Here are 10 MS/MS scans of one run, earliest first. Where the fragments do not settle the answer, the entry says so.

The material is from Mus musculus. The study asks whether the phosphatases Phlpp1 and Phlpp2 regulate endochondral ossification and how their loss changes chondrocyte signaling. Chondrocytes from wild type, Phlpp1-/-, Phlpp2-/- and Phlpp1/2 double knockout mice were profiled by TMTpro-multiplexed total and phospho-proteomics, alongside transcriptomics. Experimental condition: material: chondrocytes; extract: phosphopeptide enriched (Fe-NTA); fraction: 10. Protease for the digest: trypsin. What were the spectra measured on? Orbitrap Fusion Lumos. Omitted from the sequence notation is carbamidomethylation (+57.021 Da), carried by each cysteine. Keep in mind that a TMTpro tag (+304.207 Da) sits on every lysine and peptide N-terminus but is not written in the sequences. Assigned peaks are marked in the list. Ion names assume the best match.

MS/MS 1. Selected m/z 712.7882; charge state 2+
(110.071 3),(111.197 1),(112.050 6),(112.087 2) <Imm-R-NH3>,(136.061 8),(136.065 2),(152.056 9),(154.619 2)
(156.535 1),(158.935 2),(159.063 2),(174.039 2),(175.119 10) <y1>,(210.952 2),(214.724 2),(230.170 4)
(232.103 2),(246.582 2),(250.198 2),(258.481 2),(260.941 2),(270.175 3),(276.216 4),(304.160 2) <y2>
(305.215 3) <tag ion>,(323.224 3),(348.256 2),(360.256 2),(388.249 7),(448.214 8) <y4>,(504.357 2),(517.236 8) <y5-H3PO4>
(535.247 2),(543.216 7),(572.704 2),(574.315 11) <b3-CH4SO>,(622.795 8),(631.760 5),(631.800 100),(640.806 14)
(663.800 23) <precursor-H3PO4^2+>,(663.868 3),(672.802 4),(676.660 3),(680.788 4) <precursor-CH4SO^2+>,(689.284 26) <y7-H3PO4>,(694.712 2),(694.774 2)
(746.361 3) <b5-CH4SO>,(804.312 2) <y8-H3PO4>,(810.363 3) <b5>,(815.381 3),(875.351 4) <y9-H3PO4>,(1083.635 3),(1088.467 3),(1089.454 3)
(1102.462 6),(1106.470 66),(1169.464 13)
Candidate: M[+15.9949]ADGDS[+79.9663]GSER
Posterior probability: 0.95
Mass error: +0.5 ppm
From protein: Transcriptional regulator protein Pur-beta (Purb, O35295)
Protein's organism: Mus musculus

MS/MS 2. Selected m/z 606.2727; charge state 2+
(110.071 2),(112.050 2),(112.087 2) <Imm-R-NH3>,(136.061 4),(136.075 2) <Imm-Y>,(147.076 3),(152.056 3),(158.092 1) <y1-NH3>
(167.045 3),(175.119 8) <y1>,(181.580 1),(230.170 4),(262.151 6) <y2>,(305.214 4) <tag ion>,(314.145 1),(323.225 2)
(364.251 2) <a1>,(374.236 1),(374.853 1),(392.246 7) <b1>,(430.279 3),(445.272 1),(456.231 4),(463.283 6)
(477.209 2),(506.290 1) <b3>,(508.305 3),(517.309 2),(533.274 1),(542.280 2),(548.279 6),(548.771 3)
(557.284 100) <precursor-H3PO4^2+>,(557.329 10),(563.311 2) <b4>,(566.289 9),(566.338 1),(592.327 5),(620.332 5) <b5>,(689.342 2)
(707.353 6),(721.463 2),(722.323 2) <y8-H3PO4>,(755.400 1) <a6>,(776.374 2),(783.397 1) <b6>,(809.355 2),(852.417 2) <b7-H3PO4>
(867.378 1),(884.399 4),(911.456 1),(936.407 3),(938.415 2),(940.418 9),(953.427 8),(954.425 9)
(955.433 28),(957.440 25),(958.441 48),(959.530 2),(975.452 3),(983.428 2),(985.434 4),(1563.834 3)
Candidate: SGGGGYS[+79.9663]SR
Posterior probability: 0.98
Mass error: +0.4 ppm
From protein: Serine/arginine-rich splicing factor 6 (Srsf6, Q3TWW8)
Protein's organism: Mus musculus

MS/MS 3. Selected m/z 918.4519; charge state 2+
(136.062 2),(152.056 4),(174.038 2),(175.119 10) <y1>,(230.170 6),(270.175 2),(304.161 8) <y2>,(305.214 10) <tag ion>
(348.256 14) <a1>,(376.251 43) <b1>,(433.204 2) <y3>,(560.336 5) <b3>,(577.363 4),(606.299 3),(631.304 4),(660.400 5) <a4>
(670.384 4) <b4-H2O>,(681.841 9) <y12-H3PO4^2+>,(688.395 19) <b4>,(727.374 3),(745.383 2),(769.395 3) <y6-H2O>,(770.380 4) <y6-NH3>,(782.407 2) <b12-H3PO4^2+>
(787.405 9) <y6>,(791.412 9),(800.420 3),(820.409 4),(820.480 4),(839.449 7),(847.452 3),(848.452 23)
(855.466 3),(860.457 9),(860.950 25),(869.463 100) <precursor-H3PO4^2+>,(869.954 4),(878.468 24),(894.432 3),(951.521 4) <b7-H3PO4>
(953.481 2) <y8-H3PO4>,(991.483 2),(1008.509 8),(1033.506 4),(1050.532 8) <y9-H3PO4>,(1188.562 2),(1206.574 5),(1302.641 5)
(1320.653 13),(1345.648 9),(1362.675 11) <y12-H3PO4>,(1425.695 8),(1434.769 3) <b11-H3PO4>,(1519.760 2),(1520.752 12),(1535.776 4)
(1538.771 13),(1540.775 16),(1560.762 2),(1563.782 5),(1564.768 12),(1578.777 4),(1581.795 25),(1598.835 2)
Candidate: APSQPPS[+79.9663]PTREER
Posterior probability: 0.99
Mass error: -0.4 ppm
From protein: Gem-associated protein 5 (Gemin5, E9PUU4)
Protein's organism: Mus musculus

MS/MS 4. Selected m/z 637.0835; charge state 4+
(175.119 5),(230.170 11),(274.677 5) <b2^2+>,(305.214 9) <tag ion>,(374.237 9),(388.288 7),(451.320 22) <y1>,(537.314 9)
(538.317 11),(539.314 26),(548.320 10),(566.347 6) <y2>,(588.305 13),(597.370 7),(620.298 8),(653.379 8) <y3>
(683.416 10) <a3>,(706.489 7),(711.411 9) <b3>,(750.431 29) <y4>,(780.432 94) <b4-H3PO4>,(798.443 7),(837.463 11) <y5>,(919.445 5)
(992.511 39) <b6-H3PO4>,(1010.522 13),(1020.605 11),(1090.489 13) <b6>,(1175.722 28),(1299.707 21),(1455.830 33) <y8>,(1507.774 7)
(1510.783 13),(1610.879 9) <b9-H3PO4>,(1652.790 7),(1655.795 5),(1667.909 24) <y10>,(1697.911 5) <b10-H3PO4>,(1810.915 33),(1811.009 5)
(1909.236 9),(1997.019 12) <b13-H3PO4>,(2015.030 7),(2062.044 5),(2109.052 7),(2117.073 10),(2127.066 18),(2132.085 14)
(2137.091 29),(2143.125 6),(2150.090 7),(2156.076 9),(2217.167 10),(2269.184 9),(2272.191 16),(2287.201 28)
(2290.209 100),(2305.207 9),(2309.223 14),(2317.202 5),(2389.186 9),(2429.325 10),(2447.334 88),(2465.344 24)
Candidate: RSYS[+79.9663]PDGKESPSDK
Posterior probability: 0.95
Mass error: +0.2 ppm

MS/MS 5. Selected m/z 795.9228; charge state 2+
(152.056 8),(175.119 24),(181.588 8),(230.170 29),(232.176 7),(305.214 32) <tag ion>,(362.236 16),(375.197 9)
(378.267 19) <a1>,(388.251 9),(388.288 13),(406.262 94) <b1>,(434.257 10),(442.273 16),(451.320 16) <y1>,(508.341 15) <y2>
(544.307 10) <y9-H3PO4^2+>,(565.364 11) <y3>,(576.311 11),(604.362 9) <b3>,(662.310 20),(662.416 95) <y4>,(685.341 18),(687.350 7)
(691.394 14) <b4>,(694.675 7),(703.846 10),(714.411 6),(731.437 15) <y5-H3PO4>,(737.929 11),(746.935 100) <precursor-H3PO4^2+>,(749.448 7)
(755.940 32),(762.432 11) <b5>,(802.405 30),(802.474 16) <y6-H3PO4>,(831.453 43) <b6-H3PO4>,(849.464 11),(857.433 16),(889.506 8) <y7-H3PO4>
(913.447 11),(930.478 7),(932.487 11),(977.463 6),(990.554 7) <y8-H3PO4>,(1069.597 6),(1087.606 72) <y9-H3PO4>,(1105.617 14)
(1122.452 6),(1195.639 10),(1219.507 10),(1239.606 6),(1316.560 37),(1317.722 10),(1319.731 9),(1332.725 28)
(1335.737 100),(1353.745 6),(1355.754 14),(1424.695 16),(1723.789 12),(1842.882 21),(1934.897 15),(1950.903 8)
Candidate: TPTSAS[+79.9663]PGGK
Posterior probability: 0.99
Mass error: -0.1 ppm
From protein: MKI67 FHA domain-interacting nucleolar phosphoprotein (Nifk, Q91VE6)
Protein's organism: Mus musculus

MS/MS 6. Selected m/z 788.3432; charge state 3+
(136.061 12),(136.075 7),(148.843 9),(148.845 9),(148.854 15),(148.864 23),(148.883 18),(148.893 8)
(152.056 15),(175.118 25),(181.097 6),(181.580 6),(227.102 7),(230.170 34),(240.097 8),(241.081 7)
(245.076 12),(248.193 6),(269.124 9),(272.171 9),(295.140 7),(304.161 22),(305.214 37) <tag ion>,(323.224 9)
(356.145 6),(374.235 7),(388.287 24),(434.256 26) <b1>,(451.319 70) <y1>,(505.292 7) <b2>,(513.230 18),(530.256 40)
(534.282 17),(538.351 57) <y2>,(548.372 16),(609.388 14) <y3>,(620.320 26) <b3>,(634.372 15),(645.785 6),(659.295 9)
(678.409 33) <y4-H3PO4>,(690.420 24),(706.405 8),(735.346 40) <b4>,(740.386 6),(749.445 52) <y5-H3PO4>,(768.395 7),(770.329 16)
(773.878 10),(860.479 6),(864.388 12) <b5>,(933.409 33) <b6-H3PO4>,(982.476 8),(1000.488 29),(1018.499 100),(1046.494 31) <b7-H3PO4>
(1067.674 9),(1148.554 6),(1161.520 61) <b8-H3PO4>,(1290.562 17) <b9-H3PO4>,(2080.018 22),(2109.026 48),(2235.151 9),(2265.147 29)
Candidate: EADDES[+79.9663]LDEQAS[+79.9663]ASK
Posterior probability: 0.99
Mass error: -1.4 ppm
From protein: Cdc42 effector protein 4 (Cdc42ep4, Q9JM96)
Protein's organism: Mus musculus

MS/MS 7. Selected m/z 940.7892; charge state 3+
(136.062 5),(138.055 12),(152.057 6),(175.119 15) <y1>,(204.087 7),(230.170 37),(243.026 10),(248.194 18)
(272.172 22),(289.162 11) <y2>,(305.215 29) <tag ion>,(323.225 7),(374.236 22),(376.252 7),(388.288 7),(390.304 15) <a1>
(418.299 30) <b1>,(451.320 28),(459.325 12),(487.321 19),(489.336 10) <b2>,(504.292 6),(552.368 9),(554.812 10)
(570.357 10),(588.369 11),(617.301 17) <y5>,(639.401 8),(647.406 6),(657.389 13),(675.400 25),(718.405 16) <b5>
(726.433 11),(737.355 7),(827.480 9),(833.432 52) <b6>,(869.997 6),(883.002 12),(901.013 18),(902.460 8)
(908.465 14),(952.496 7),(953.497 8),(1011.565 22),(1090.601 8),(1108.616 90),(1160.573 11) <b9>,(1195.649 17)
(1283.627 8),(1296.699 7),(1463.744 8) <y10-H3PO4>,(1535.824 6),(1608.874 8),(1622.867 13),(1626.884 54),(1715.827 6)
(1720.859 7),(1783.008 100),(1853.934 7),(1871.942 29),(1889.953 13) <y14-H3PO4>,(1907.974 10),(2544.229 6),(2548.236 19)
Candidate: IAGGDDPTEVSS[+79.9663]EKEAQENR
Posterior probability: 0.50
Other candidates: IAGGDDPTEVS[+79.9663]SEKEAQENR (0.35)
The site of the modification is ambiguous.
From protein: Kinesin family member 13B (Kif13b, A0A286YCV9)
Protein's organism: Mus musculus

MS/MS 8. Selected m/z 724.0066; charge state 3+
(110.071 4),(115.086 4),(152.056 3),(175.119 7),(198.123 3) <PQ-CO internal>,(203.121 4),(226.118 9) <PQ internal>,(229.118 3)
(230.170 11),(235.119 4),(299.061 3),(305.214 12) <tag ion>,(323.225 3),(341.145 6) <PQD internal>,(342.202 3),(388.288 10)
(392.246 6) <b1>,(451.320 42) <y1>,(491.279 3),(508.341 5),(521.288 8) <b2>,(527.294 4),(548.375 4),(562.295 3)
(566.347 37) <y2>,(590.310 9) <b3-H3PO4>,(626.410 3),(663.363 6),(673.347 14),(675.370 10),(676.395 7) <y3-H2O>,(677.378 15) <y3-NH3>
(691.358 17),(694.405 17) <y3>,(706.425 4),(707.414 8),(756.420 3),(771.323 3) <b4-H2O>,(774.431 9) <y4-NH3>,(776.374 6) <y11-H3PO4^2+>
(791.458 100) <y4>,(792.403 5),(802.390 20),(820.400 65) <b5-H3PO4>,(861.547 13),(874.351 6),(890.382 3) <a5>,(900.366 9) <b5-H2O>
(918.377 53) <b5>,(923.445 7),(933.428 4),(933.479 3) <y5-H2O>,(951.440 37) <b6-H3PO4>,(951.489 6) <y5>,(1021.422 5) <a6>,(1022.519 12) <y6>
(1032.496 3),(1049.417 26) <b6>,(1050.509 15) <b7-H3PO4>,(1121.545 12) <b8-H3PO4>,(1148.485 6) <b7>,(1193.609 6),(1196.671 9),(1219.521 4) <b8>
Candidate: SES[+79.9663]TEMVACPQDK
Posterior probability: 0.90
Other candidates: SEST[+79.9663]EMVACPQDK (0.05)
The site of the modification is ambiguous.
Mass error: -0.0 ppm
From protein: Transcription factor HIVEP2 (Hivep2, Q3UHF7)
Protein's organism: Mus musculus

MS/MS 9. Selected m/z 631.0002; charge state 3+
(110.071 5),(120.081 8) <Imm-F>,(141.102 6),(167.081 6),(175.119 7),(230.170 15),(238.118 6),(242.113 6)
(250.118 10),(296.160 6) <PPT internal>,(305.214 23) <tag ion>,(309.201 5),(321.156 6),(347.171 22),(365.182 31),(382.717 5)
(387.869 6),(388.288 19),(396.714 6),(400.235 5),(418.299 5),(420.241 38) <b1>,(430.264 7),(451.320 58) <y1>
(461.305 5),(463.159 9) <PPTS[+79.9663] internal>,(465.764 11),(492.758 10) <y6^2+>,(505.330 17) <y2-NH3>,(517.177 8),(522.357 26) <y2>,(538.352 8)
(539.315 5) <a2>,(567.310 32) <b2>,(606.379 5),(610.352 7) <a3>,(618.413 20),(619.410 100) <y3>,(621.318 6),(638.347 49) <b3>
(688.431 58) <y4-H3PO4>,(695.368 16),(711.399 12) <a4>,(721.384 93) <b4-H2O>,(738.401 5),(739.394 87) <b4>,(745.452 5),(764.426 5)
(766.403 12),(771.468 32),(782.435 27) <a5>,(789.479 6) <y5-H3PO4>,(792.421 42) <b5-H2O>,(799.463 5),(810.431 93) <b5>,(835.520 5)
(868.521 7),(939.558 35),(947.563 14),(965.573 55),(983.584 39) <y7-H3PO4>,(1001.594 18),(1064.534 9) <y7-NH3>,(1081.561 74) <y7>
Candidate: DFATAPPTS[+79.9663]PAK
Posterior probability: 0.95
Mass error: +0.1 ppm
From protein: Autophagy-related protein 2 homolog B (Atg2b, Q80XK6)
Protein's organism: Mus musculus

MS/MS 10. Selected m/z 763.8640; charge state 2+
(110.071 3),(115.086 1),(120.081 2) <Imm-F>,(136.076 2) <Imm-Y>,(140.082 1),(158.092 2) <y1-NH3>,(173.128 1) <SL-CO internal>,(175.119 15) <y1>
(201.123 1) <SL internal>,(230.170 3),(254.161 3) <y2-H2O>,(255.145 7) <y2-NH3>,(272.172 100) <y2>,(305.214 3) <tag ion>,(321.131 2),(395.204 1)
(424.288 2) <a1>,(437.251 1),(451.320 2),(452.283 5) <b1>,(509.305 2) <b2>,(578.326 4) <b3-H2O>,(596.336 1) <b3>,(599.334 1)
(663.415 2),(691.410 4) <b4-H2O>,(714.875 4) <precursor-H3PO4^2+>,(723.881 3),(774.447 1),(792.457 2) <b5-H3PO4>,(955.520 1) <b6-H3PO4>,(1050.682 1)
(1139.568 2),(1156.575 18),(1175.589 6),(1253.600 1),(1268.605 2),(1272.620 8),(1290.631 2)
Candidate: FGSLT[+79.9663]YSDPR
Posterior probability: 0.55
Other candidates: FGS[+79.9663]LTYSDPR (0.30); FGSLTYS[+79.9663]DPR (0.10)
The site of the modification is ambiguous.
From protein: GATOR2 complex protein WDR59 (Wdr59, Q8C0M0)
Protein's organism: Mus musculus